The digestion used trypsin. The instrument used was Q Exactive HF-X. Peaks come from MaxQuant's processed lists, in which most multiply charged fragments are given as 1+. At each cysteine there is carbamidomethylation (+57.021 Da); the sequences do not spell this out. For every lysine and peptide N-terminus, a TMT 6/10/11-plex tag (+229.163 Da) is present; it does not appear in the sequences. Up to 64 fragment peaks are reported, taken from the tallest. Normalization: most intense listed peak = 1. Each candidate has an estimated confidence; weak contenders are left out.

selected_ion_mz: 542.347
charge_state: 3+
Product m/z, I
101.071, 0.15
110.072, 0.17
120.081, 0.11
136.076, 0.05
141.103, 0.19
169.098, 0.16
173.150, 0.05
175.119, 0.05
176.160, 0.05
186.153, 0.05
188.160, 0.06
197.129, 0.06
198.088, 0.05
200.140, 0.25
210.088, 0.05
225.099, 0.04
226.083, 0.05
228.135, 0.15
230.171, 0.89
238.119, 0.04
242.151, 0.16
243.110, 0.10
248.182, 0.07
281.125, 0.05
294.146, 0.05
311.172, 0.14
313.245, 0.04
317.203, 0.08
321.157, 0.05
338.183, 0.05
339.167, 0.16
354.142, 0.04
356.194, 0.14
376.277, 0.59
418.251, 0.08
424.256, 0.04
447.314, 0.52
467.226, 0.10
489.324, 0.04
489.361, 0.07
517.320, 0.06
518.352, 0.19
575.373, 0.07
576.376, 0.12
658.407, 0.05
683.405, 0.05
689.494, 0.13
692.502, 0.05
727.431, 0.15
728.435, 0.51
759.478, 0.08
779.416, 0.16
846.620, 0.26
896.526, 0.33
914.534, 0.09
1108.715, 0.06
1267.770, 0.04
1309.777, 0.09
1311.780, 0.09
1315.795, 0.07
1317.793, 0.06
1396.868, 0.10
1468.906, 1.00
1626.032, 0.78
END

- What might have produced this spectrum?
  STVFDKLK
Conf.: 0.99
Lower-ranked matches: none close

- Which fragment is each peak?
  376.277 -> y1, 489.361 -> y2, 846.620 -> y3, 1108.715 -> y5, 317.203 -> b1, 418.251 -> b2, 517.320 -> b3, 779.416 -> b5, 489.324 -> a3, 120.081 -> imm F, 230.171 -> cleaved tag